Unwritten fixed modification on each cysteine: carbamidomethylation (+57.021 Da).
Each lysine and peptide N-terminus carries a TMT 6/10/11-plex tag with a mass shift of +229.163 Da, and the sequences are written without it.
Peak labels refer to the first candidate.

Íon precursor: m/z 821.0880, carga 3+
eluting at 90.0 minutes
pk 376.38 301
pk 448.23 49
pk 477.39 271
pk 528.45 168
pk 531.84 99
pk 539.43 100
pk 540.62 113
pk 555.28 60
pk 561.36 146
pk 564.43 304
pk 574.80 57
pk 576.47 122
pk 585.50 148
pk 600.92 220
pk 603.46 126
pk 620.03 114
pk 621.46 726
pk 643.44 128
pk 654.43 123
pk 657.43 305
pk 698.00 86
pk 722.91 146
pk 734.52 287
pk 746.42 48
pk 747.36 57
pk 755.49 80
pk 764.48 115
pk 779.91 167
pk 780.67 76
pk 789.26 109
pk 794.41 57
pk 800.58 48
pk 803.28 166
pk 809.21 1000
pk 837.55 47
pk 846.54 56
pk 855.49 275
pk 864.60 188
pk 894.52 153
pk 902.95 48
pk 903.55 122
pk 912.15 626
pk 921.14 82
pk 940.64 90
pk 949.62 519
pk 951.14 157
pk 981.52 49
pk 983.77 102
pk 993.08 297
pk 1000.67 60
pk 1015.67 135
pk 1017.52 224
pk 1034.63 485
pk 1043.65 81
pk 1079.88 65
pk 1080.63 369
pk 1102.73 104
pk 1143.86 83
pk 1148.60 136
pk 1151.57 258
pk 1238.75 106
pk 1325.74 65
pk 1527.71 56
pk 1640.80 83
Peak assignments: y_1 = 376.38, y_2 = 477.39, y_3 = 564.43, b_10++ = 576.47, y_4-H2O or y_10-H2O++ = 603.46, b_11++ = 620.03, y_4 = 621.46, b_12-H2O++ = 654.43, b_13-H2O++ = 698.00, y_5 = 734.52, b_14-H2O++ = 755.49, b_14++ = 764.48, b_16-H2O++ or y_15-H2O++ = 855.49, b_16++ or y_15++ = 864.60, b_7 = 894.52, b_17-H2O++ = 912.15, b_17++ = 921.14, b_18-H2O++ = 940.64, b_18++ = 949.62, b_8 = 981.52, b_19++ = 993.08, b_20-H2O++ = 1034.63, b_20++ = 1043.65, b_9 = 1080.63, b_10 = 1151.57, b_11 = 1238.75, b_12 = 1325.74, b_14 = 1527.71, b_15 = 1640.80
Proposed peptide: GSSSSVCSVASSSDISLGSTK (prob. 99%)
Modifications: only the fixed ones
Molecular formula: C94[13C]8H175N25[15N]2O40S
Share of listed intensity explained: 57%
Cleavages seen: 13 of 20
Source protein: E3 ubiquitin-protein ligase HECTD1 (HECTD1, Q9ULT8)
Neutral mass: 2460.242 Da
Order not fixed by the main ion series: G1-C7, S13-D14

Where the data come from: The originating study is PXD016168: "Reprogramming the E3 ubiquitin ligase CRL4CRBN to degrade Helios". Sampled organism(s): Homo sapiens. Sample details: run type: fraction series; strain: Jurkat; material: cells; health: T-cell acute lymphoblastic leukemia cell line; time: 4 hours; tmt channels: vehicle (DMSO) x3, ALV1 1 µM, ALV2 1 µM; fraction: 20. Proteins were subjected to digestion with trypsin. The spectra come from Orbitrap Fusion Lumos, and fragmentation was by CID. MS2 resolution: low (0.5 m/z tolerance).